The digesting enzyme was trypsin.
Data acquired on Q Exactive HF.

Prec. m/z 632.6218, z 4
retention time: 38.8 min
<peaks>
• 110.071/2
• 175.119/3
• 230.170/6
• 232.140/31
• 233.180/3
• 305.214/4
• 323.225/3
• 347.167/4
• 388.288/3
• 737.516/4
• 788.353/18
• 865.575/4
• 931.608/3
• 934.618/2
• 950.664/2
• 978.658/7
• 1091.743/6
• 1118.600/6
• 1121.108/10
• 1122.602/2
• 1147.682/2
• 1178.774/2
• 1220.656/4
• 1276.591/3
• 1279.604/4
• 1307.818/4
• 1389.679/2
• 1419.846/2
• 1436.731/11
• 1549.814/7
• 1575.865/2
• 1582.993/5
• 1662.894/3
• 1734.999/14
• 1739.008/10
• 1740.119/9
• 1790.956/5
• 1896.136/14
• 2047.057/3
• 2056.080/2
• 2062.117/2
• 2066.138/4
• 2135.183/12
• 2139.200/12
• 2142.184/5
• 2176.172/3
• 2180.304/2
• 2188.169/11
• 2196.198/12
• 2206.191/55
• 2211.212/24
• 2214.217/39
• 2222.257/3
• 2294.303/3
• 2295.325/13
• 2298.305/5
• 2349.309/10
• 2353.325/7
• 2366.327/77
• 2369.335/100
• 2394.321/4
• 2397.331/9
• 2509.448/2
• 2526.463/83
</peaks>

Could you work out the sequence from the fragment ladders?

The precursor m/z of 632.6218 at charge 4+ translates to a neutral mass of 2526.458 Da.

y ions: C-terminus first, starting mass water plus a proton (19.018):
y1 175.119: +156.101 = R
y2 232.140: +57.021 = G
y3 347.167: +115.027 = D
y? 788.353: +441.186 = a gap, left open
y? 1220.656: +432.303 = K(+304.21)
y? 1436.731: +216.075 = possibly D + T, or E + S (order not shown)
y? 1549.814: +113.083 = L/I
y? 1662.894: +113.080 = L/I
y? 1790.956: +128.062 = Q
Difference between MH+ and the last y ion: 736.51 = K(+304.21) with the terminal +304.21

Take a proton (1.007) as the start and read the b series from the N-terminus:
b1 737.516: +736.509 = K(+304.21) with the terminal +304.21
b2 865.575: +128.059 = Q
b3 978.658: +113.083 = L/I
b4 1091.743: +113.085 = L/I
b5 1178.774: +87.031 = S
b6 1307.818: +129.044 = E
b7 1740.119: +432.301 = K(+304.21)

The steps fix (+304.21)-K(+304.21)QLLSEK(+304.21)<441.186>DGR, where a mass stands for residues that they leave open. Mass does not tell L from I, so L stands for either.

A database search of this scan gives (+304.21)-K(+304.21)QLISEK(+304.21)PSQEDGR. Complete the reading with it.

PSQE weighs 441.186, for the gap of 441.186.
Peptide mass: 2526.459 Da (calculated).

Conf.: 0.99
Ions assigned: y1 = 175.119; y2 = 232.140; intact tag = 305.214; y3 = 347.167; b1 = 737.516; y7 = 788.353; b2 = 865.575; a3 = 950.664; b3 = 978.658; b4 = 1091.743; b5 = 1178.774; y8 = 1220.656; b6 = 1307.818; y10 = 1436.731; y11 = 1549.814; y12 = 1662.894; b7 = 1740.119; y13 = 1790.956